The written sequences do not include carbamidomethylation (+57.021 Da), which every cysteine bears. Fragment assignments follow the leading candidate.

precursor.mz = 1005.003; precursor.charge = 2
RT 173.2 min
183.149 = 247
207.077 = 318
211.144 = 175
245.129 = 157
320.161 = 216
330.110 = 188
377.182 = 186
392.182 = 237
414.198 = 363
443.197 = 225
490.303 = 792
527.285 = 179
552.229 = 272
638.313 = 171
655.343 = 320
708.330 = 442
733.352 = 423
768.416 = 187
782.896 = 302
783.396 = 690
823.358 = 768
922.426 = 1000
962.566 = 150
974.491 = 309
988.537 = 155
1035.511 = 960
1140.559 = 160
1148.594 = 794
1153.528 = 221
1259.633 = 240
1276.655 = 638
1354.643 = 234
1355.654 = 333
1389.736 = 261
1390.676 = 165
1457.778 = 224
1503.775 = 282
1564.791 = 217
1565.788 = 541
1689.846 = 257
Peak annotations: 552.229 [y5], 708.330 [y6 +R], 823.358 [y7 +D], 922.426 [y8 +V], 1035.511 [y9 +L], 1148.594 [y10 +L], 1276.655 [y11 +Q], 1389.736 [y12 +L], 1503.775 [y13 +N], 1689.846 [y15 +GE], 207.077 [b1 +(carb)-Y], 320.161 [b2 +I], 377.182 [b3 +G], 733.352 [b6 +ENL], 974.491 [b8 +QL], 1457.778 [b12], 1259.633 [y11-NH3], 414.198 [IGEN internal]
Leading candidate: (carb)-YIGENLQLLVDRPDGTY [firm]
Mods: carbamylation on the N-terminus
Elemental formula: C89H137N23O30
Monoisotopic mass: 2007.9902 Da
Share of listed intensity explained: 57%

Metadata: Sample: Homo sapiens. Sample details: run type: fraction series; material: cell lysate tryptic digest; method: 2D SCX-RP UHPLC-MS/MS, long gradients; fraction: SCX flow-through. Fragmentation used: HCD.